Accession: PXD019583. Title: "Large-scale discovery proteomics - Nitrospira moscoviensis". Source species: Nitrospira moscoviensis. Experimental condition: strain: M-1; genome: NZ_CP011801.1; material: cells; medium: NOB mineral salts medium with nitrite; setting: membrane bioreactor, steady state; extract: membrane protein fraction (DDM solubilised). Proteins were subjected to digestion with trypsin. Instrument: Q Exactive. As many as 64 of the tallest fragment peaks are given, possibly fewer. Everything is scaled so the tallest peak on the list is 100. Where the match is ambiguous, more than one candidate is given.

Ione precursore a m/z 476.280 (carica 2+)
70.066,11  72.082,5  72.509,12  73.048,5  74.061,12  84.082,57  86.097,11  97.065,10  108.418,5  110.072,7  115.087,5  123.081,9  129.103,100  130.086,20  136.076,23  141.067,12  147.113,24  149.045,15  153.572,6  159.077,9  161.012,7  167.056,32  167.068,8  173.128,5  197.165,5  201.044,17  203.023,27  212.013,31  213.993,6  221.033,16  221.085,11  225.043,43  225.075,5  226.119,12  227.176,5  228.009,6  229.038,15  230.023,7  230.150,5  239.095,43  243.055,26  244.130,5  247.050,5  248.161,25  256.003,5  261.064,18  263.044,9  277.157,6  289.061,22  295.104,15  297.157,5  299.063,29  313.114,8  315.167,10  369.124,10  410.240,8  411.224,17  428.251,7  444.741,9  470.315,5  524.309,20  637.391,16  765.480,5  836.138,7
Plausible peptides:
1) ADKIIYTK - high
Modifications: none
Chemical formula: C44H74N10O13
Theoretical neutral mass: 950.5437 Da
Share of listed intensity explained: 39%
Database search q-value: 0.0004
Protein's organism: Nitrospira moscoviensis
Precursor neutral mass: 950.545 Da
Order not shown by the fragments: A1-K3
Peak annotations: {"y1-18": 129.103, "Imm-K-17": 84.082, "y2": 248.161, "y1": 147.113, "Imm-Y": 136.076, "y4": 524.309, "y1-17": 130.086, "y3": 411.224, "y5": 637.391, "Imm-T": 74.061, "Imm-L/I": 86.097, "b3": 315.167, "a2": 159.077, "b4-18": 410.240, "b4": 428.251, "b3-18": 297.157, "y2-18": 230.150}